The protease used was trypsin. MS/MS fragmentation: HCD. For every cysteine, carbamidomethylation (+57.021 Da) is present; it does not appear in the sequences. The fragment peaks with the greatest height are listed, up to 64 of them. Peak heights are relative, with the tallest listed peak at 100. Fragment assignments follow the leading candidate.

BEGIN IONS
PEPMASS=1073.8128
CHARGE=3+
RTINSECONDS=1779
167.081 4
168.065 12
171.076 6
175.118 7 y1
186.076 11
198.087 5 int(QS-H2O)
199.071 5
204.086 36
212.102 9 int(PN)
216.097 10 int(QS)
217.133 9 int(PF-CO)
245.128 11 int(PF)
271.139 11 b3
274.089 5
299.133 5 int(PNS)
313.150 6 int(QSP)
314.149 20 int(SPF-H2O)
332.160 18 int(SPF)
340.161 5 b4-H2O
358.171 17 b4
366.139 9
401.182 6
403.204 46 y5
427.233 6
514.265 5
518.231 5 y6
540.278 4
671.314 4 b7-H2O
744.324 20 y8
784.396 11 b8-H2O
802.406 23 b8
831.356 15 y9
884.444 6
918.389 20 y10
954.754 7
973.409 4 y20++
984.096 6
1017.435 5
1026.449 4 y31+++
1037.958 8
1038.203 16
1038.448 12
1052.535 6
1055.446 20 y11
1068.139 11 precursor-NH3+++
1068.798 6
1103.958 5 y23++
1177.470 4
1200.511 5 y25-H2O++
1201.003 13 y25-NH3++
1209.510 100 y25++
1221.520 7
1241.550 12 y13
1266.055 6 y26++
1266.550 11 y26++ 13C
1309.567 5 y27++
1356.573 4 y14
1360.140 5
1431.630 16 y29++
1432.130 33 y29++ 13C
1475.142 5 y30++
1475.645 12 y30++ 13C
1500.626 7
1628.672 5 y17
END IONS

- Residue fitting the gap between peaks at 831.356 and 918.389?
  The residue mass of serine (S) is 87.032, which matches the gap of 87.033.

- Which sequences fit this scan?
  #1 AAQSPFSIPNSSSGPYGSQDSVHSSPEDGGGGR - 0.99